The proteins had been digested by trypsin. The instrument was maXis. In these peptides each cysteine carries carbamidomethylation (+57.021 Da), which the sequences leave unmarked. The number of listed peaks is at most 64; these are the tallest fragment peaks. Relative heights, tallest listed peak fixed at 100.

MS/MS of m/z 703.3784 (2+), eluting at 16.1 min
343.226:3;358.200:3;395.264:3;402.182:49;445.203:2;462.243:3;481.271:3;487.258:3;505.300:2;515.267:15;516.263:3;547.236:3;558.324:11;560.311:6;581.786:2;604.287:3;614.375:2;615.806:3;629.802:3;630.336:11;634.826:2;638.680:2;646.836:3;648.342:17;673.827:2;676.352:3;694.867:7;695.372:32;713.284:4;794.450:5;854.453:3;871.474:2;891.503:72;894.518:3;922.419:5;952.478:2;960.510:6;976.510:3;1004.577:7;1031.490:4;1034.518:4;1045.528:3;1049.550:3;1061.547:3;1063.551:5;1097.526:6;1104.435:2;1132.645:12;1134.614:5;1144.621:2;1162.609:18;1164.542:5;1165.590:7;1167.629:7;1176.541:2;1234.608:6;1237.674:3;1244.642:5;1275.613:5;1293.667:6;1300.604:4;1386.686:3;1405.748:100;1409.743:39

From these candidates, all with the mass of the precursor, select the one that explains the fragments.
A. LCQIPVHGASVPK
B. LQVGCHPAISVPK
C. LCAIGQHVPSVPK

A fits best. Matching b and y ions: 13 for A, 6 for B and 8 for C.

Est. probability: 90%
Peak annotations:
| m/z | ion |
|---|---|
| 891.50 | y9 |
| 402.18 | b3 |
| 695.37 | y7 |
| 1162.61 | b11 |
| 515.27 | b4 |
| 1132.65 | y11 |
| 558.32 | y6 |
| 630.34 | b12^2 |
| 694.87 | parent-NH3^2 |
| 1004.58 | y10 |
| 794.45 | y8 |
| 1063.55 | b10 |
| 1134.61 | a11 |
| 462.24 | PVHGA internal |
| 1045.53 | b10-H2O |
| 646.84 | y12^2 |
| 976.51 | b9 |